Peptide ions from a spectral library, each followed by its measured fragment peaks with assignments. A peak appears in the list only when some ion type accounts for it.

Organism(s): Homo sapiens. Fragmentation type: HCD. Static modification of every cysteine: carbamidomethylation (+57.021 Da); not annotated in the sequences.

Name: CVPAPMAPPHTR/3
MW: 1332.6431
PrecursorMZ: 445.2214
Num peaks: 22
110.072 8 immonium H
133.043 21 a1
141.102 46 internal PA-CO
169.097 24 internal PA
175.119 14 y1
201.105 32 internal PM-CO
229.100 28 internal PM
232.111 100 a2
235.119 10 internal PH
255.643 5 y4 2+
260.106 7 b2
266.149 6 internal PAP
300.137 17 internal APM
304.169 16 y5 2+
397.190 5 internal PAPM
413.225 8 y3
510.278 30 y4
590.304 11 y5-NH3
607.330 55 y5
678.367 37 y6
809.408 24 y7
906.461 15 y8
How sure: very high

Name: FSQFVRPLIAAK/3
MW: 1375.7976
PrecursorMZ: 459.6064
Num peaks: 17
101.071 6 immonium Q
120.081 100 immonium F
129.102 16 y1-H2O
130.086 9 y1-NH3
147.113 16 y1
200.140 3 y2-H2O
207.113 15 a2
216.097 5 internal SQ
218.150 11 y2
235.107 5 b2
289.187 7 y3
434.292 3 y8 2+
507.828 9 y9 2+
563.344 7 y10-NH3 2+
571.856 10 y10 2+
606.364 2 y11-H2O 2+
615.372 24 y11 2+
How sure: very high

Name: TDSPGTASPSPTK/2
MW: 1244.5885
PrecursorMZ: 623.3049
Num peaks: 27
147.114 6 y1
155.083 6 internal PG
157.098 8 internal SP-CO
185.094 8 internal SP
189.088 16 a2
217.084 64 b2
248.163 4 y2
256.131 5 internal PGT
286.106 8 b3-H2O
304.116 25 b3
345.216 28 y3
385.709 6 y8-H2O 2+
432.250 5 y4
462.746 36 y10-H2O 2+
471.751 100 y10 2+
506.263 27 y11-H2O 2+
511.292 4 y5-H2O
515.268 40 y11 2+
529.302 35 y5
614.299 5 p-H2O 2+
616.335 39 y6
687.372 35 y7
788.417 26 y8
845.441 52 y9
924.479 6 y10-H2O
942.495 77 y10
1029.529 26 y11
How sure: very high

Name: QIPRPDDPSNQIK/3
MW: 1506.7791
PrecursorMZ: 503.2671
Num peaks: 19
129.102 25 y1-H2O
130.086 19 y1-NH3
147.113 32 y1
214.155 53 a2
224.139 13 b2-H2O
242.150 8 b2
254.161 15 internal PR
260.198 10 y2
343.696 10 y6 2+
402.703 10 b7-H2O 2+
466.243 10 internal PRPD
497.265 20 p-H2O 3+
581.267 41 internal PRPDD
585.298 12 y10 2+
589.331 10 y5
633.825 100 y11 2+
686.382 39 y6
690.361 8 y12 2+
805.382 20 b7-NH3
How sure: very high

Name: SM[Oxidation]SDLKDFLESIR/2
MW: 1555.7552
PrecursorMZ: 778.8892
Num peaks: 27
120.082 3 immonium F
171.078 4 b2-CH4SO
175.121 12 y1
235.077 17 b2
242.190 3 internal LK
373.139 5 b4-CH4SO
375.239 11 y3
419.127 3 b4-H2O
437.136 14 b4
495.765 3 y8-NH3 2+
504.286 17 y4
532.211 3 b5-H2O
550.227 5 b5
560.824 10 y9 2+
617.368 12 y5
618.346 3 y10 2+
652.854 3 y11-H2O 2+
661.856 14 y11 2+
662.354 15 y11 2+ iso1
746.890 100 p-CH4SO 2+
764.433 19 y6
769.888 4 p-H2O 2+
770.380 3 p-NH3 2+
879.463 57 y7
1007.559 34 y8
1120.646 14 y9
1322.698 17 y11
How sure: very high

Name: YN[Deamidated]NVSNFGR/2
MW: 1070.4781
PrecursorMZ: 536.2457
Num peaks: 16
136.076 100 immonium Y
175.119 5 y1
202.082 3 internal SN
230.077 13 internal N[Deamidated]N
232.140 5 y2
279.097 8 b2
329.146 4 internal N[Deamidated]NV
375.129 4 b3-H2O
379.208 6 y3
393.140 10 b3
493.253 9 y4
580.283 49 y5
679.352 25 y6
793.394 14 y7
891.396 6 y8-NH3
908.421 31 y8
How sure: very high